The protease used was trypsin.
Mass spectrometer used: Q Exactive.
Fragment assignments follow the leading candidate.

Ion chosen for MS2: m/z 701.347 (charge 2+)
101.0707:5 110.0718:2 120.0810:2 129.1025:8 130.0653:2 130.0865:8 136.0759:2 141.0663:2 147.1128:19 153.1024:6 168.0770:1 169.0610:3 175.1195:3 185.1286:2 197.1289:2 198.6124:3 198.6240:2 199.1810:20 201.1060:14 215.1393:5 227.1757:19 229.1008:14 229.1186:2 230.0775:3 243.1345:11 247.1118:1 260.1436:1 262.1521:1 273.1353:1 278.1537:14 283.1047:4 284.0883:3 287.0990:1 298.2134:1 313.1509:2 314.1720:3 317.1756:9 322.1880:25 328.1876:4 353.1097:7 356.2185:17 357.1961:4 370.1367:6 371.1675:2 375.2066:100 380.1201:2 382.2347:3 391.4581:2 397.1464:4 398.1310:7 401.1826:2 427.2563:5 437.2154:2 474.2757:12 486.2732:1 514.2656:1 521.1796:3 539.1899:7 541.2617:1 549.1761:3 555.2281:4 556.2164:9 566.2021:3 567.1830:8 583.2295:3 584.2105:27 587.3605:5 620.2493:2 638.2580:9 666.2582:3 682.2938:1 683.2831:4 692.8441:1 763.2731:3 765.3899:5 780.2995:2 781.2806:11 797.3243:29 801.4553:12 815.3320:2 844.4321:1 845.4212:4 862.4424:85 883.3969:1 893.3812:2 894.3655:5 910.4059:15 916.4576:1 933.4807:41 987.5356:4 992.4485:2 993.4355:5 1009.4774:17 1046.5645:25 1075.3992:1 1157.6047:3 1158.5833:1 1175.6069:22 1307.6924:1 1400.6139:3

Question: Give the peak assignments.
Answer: 147.1128 (y_1), 278.1537 (y_2), 375.2066 (y_3), 474.2757 (y_4), 587.3605 (y_5), 801.4553 (y_7), 987.5356 (y_8), 815.3320 (b_7), 129.1025 (y_1-H2O), 130.0865 (y_1-NH3), 260.1436 (y_2-H2O), 357.1961 (y_3-H2O), 168.0770 (b_2-H2O), 169.0610 (b_2-NH3), 283.1047 (b_3-H2O), 284.0883 (b_3-NH3), 397.1464 (b_4-H2O), 398.1310 (b_4-NH3), 583.2295 (b_5-H2O), 584.2105 (b_5-NH3), 682.2938 (b_6-H2O), 683.2831 (b_6-NH3), 797.3243 (b_7-H2O), 910.4059 (b_8-H2O), 1009.4774 (b_9-H2O), 101.0707 (a_1), 287.0990 (internal-GDN), 328.1876 (internal-VDI), 401.1826 (internal-WVD), 427.2563 (internal-VDIV), 514.2656 (internal-WVDI)

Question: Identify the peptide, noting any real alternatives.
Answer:
* QGDNWVDIVPMK - 0.99
Probably co-isolated: ILEIAPSQIDFR [z=2] - 175.1195 (y_1), 227.1757 (b_2), 322.1880 (y_2), 356.2185 (b_3), 437.2154 (y_3), 765.3899 (y_6), 862.4424 (y_7), 933.4807 (y_8), 1046.5645 (y_9), 1175.6069 (y_10)